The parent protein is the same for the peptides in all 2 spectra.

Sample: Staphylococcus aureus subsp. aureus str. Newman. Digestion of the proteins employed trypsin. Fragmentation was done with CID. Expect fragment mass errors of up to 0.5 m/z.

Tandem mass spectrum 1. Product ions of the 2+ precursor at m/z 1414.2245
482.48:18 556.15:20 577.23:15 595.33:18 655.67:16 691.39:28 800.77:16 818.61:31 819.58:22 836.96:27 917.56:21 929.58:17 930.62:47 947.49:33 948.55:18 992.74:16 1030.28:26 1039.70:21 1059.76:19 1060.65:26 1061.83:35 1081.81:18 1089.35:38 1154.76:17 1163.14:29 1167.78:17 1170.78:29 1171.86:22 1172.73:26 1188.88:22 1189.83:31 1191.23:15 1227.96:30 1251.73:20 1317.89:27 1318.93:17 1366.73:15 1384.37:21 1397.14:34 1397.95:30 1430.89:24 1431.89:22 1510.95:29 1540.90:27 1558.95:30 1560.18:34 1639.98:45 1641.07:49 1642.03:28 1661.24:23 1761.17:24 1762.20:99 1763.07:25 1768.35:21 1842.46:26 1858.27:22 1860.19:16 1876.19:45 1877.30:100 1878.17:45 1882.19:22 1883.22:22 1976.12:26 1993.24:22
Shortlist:
* FNIEFTTVDTTKLEQIEGAIQSNTK | 0.99
Annotation: {"y5": 577.23, "y8": 818.61, "y9-H2O or y17-H2O^2": 929.58, "y9-NH3": 930.62, "y9": 947.49, "y9 iso1": 948.55, "a9": 1039.70, "y10": 1060.65, "y20^2": 1089.35, "y11-H2O": 1170.78, "y11-H2O iso1": 1171.86, "y11": 1188.88, "b11-H2O": 1251.73, "y12": 1317.89, "y12 iso1": 1318.93, "y13": 1430.89, "y13 iso1": 1431.89, "b13": 1510.95, "y14-H2O": 1540.90, "y14": 1558.95, "b14": 1639.98, "b14 iso1": 1641.07, "y16": 1761.17, "y17": 1876.19, "b17-NH3": 1993.24}

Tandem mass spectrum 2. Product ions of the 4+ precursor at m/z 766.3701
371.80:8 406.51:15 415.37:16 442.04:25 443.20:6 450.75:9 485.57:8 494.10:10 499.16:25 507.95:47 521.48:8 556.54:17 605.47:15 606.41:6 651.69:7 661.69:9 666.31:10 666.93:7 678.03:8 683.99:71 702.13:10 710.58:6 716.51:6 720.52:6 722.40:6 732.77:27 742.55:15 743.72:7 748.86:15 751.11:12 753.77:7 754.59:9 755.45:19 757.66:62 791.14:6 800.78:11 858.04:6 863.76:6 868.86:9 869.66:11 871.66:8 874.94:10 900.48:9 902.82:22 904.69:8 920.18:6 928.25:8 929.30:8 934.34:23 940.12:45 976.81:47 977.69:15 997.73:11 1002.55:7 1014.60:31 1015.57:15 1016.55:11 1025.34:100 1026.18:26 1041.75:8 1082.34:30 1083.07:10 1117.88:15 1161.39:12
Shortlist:
* RGVEYHSANPPLYDSSTFHQTSLGGDVK | 0.99
Annotation: {"b6^2": 371.80, "b7^2": 415.37, "b8^2": 450.75, "b9^2": 507.95, "b10^2": 556.54, "b5": 605.47, "b5 iso1": 606.41, "y18^3": 651.69, "b12^2": 661.69, "y19^3": 683.99, "y14^2": 732.77, "b6": 742.55, "b6 iso1": 743.72, "b14^2": 800.78, "y16^2": 871.66, "b8": 900.48, "y9": 904.69, "y17^2": 928.25, "b26^3": 940.12, "y18^2": 976.81, "b18-H2O^2": 1002.55, "b9": 1014.60, "b9 iso1": 1015.57, "y19^2": 1025.34, "y10": 1041.75, "y20^2": 1082.34, "y21^2": 1117.88, "y22^2": 1161.39}

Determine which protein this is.
cysteine-S-conjugate beta-lyase (NWMN_0350, A0A0H3K6W7).

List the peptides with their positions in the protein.
RGVEYHSANPPLYDSSTFHQTSLGGDVK (15-42), FNIEFTTVDTTKLEQIEGAIQSNTK (113-137).

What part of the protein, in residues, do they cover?
53 of 386 residues (14%).